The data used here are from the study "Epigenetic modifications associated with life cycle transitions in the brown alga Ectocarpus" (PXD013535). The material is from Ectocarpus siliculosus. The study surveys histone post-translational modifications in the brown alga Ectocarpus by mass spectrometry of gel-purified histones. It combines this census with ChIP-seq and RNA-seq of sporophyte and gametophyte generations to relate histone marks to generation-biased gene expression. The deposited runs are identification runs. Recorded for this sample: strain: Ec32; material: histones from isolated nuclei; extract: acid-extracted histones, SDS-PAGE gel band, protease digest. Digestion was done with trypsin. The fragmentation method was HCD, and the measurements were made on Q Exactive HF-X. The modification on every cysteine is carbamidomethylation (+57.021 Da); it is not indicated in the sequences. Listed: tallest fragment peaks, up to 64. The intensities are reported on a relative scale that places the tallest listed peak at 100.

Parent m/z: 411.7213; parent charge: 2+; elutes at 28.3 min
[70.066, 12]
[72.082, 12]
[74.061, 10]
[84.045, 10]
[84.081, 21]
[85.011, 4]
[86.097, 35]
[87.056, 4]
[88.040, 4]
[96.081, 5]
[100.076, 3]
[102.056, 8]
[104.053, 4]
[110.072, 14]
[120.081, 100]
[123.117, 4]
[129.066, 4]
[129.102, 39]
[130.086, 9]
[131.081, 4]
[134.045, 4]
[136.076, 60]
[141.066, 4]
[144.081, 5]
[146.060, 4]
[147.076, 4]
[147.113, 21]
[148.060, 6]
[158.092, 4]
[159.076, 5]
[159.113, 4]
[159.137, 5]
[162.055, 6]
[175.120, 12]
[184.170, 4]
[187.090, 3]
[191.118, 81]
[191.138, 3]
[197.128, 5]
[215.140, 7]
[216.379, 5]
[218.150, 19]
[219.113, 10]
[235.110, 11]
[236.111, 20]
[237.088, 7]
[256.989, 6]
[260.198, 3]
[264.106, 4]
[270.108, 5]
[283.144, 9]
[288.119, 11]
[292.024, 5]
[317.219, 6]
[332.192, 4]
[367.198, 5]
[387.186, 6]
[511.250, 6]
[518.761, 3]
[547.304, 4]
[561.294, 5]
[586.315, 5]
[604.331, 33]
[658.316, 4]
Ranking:
#1 AFGTEVAK [99%]
Monoisotopic mass: 821.4283 Da | Intensity explained: 58% | Backbone bonds with an ion: 5 of 7 | From protein: Immunophilin (Esi_0355_0021, D7FZ58) | Protein positions: 110-117 | Protein's organism: Ectocarpus siliculosus | Neutral mass: 821.428 Da | Order not shown by the fragments: A1-F2, T4-E5
What each peak is: 120.08 F immonium | 191.12 a2 | 129.10 y1-H2O | 604.33 y6 | 84.08 K-NH3 immonium | 147.11 y1 | 218.15 y2 | 72.08 V immonium | 288.12 internal-GTE | 74.06 T immonium | 219.11 b2 | 84.05 E-H2O immonium | 130.09 y1-NH3 | 102.06 E immonium | 317.22 y3 | 387.19 internal-GTEV | 367.20 y7-H2O++ | 270.11 internal-GTE-H2O | 159.08 internal-GT | 586.32 y6-H2O | 658.32 b7-H2O | 547.30 y5 | 131.08 internal-GT-CO | 141.07 internal-GT-H2O